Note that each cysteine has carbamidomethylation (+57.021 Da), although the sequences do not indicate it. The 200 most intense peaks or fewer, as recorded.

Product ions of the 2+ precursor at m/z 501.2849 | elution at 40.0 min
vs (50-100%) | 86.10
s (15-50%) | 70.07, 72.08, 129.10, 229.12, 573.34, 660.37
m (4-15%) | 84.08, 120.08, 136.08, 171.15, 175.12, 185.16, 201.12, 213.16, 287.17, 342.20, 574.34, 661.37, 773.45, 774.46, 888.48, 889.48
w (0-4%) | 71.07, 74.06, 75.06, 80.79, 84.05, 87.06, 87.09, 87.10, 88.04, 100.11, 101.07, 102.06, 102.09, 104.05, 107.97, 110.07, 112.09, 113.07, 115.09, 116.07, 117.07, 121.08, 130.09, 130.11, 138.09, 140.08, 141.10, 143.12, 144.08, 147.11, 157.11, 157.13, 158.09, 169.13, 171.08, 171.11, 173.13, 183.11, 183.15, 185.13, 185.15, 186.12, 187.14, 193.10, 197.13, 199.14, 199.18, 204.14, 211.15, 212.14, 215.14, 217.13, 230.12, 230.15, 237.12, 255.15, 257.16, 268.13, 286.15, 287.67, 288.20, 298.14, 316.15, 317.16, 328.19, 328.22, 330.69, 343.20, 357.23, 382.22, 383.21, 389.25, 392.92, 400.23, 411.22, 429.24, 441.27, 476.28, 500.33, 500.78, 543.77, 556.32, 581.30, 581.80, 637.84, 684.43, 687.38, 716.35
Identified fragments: 70.07 = imm(P) | 71.07 = imm(P) 13C | 74.06 = imm(T) | 86.10 = imm(L/I) | 87.10 = imm(L/I) 13C | 88.04 = imm(D) | 112.09 = imm(R-NH3) | 157.11 = y_1-H2O | 158.09 = y_1-NH3 | 175.12 = y_1 | 187.14 = int. TL-CO | 197.13 = int. TL-H2O | 201.12 = a_2 | 215.14 = int. TL | 229.12 = b_2 | 230.12 = b_2 13C | 287.17 = y_5^2 | 287.67 = y_5^2 13C | 288.20 = y_2 | 298.14 = int. DIS-H2O | 316.15 = int. DIS | 330.69 = y_6^2 | 342.20 = b_3 | 389.25 = y_3 | 411.22 = b_4-H2O | 476.28 = y_4 | 556.32 = y_5-NH3 | 573.34 = y_5 | 574.34 = y_5 13C | 660.37 = y_6 | 661.37 = y_6 13C | 773.45 = y_7 | 774.46 = y_7 13C | 888.48 = y_8 | 889.48 = y_8 13C
Interpretation: IDISPSTLR
Match probability: 99%
Modifications: none
Elemental formula: C43H76N12O15
Share of listed intensity explained: 64%
Bond coverage: 8 of 8
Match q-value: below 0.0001
Neutral mass: 1000.555 Da
Order not shown by the fragments: none

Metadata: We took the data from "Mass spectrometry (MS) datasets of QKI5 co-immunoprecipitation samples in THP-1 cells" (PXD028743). The specimen is from Homo sapiens. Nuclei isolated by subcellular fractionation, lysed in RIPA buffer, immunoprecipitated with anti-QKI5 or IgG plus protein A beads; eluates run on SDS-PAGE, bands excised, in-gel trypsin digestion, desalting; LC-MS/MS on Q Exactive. Protease: trypsin. The measurements used Q Exactive as the mass spectrometer and HCD for fragmentation.